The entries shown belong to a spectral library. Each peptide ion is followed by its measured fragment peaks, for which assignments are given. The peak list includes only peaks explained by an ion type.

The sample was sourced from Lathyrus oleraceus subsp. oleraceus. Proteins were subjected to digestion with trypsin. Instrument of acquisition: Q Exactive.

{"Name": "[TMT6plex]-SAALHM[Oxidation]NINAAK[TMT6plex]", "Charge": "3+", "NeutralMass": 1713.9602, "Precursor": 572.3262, "msms": {"110.071": [95, "imm H"], "230.170": [79, "intact tag"], "317.202": [10, "b1"], "355.213": [49, "b5++"], "376.275": [24, "y1"], "388.239": [21, "b2"], "428.732": [10, "b6++"], "431.280": [7, "a3"], "447.313": [32, "y2"], "459.276": [100, "b3"], "518.351": [23, "y3"], "615.366": [8, "y4-NH3"], "632.395": [23, "y4"], "709.422": [8, "b5"], "745.476": [7, "y5"]}}
Reliability: confident

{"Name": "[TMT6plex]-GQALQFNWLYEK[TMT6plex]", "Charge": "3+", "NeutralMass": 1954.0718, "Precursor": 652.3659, "msms": {"120.081": [67, "imm F"], "136.076": [29, "imm Y"], "159.092": [82, "imm W"], "230.170": [100, "intact tag"], "262.118": [14, "internal FN"], "287.191": [10, "b1"], "301.129": [7, "internal NW"], "376.275": [75, "y1"], "387.255": [11, "a2"], "415.250": [37, "b2"], "458.291": [22, "a3"], "486.287": [100, "b3"], "505.318": [50, "y2"], "571.376": [14, "a4"], "599.370": [92, "b4"], "668.381": [97, "y3"], "699.435": [12, "a5"], "727.430": [94, "b5"], "781.464": [29, "y4"], "874.497": [15, "b6"], "960.546": [8, "a7"], "988.542": [43, "b7"]}}
Reliability: confident

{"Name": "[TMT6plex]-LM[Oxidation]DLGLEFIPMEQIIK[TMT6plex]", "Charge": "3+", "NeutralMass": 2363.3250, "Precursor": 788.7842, "msms": {"120.081": [84, "imm F"], "201.106": [44, "internal PM-CO"], "229.100": [29, "internal PM"], "230.170": [78, "intact tag"], "315.259": [18, "a1"], "343.254": [25, "b1"], "358.143": [26, "internal PME"], "376.275": [89, "y1"], "486.201": [25, "internal PMEQ"], "489.360": [100, "y2"], "541.318": [42, "b3-CH4SO"], "602.444": [30, "y3"], "605.316": [31, "b3"], "654.403": [13, "b4-CH4SO"], "711.421": [33, "b5-CH4SO"], "718.397": [18, "b4"], "730.502": [17, "y4"], "775.423": [74, "b5"], "824.507": [26, "b6-CH4SO"], "859.545": [11, "y5"], "888.508": [44, "b6"], "953.551": [65, "b7-CH4SO"], "1017.549": [75, "b7"], "1087.638": [34, "y7"], "1100.613": [21, "b8-CH4SO"], "1136.626": [12, "a8"], "1164.623": [31, "b8"]}}
Reliability: confident

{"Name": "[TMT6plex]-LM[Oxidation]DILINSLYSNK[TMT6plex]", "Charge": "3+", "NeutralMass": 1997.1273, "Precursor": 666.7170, "msms": {"136.076": [35, "imm Y"], "184.072": [8, "internal NS-H2O"], "202.082": [9, "internal NS"], "228.135": [7, "internal IN"], "230.170": [75, "intact tag"], "297.156": [7, "internal INS-H2O"], "315.166": [4, "internal INS"], "315.260": [6, "a1"], "343.254": [10, "b1"], "376.275": [29, "y1"], "473.293": [5, "y2-NH3"], "490.289": [6, "b2"], "490.320": [30, "y2"], "541.318": [48, "b3-CH4SO"], "577.351": [71, "y3"], "605.317": [80, "b3"], "654.402": [32, "b4-CH4SO"], "690.405": [36, "a4"], "718.401": [75, "b4"], "740.414": [49, "y4"], "767.486": [42, "b5-CH4SO"], "831.484": [100, "b5"], "853.500": [5, "y5"], "880.570": [10, "b6-CH4SO"], "944.569": [20, "b6"], "1127.635": [10, "b8-H2O"]}}
Reliability: confident

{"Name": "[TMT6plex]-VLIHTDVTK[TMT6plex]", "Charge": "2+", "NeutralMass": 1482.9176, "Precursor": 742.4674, "msms": {"110.071": [14, "imm H"], "230.170": [100, "intact tag"], "239.114": [6, "internal HT"], "251.150": [5, "internal IH"], "301.243": [33, "a1"], "329.238": [69, "b1"], "354.140": [7, "internal HTD"], "376.275": [21, "y1"], "414.327": [11, "a2"], "442.322": [90, "b2"], "453.210": [4, "internal HTDV"], "477.323": [28, "y2"], "527.412": [11, "a3"], "555.406": [51, "b3"], "576.391": [34, "y3"], "664.474": [4, "a4"], "691.417": [17, "y4"], "692.467": [9, "b4"], "792.463": [34, "y5"], "908.541": [18, "b6"], "911.514": [6, "y6-H2O"], "929.527": [29, "y6"], "1042.609": [8, "y7"], "1155.699": [7, "y8"]}}
Reliability: confident